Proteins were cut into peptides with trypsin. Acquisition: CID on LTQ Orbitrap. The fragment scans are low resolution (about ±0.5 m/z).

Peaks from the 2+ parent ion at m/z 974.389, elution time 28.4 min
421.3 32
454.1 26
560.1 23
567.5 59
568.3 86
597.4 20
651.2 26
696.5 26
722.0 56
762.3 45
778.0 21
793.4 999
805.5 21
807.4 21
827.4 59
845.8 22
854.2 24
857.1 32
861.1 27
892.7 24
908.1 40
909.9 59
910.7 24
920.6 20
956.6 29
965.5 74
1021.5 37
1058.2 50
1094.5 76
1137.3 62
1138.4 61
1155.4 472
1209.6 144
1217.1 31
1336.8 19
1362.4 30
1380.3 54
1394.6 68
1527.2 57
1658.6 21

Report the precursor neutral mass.
Neutral mass = 2 × (m/z − 1.00728) = 1946.763 Da.

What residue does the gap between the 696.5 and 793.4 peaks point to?
The match is proline (P): gap 96.9, residue mass 97.1.

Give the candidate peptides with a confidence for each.
YMVC[Carbamidomethyl]NADEGDPGAFMDR, very strong

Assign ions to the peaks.
793.4 y7, 1155.4 b10, 1209.6 y11, 568.3 y4, 1094.5 y10, 1394.6 y13, 1137.3 b10-H2O, 827.4 y15^2, 421.3 y3, 1362.4 b13-H2O, 651.2 b5-NH3, 696.5 y6, 854.2 b7, 1658.6 b15, 778.0 y14^2

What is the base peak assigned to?
The ion y7 gives the peak at m/z 793.4; it corresponds to the last 7 residues (PGAFMDR), charge 1+.

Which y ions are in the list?
y3, y4, y6, y7, y10, y11, y13, y14 and y15.

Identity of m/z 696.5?
The peak at m/z 696.5 is the ion y6, which here means the last 6 residues (GAFMDR), charge 1+.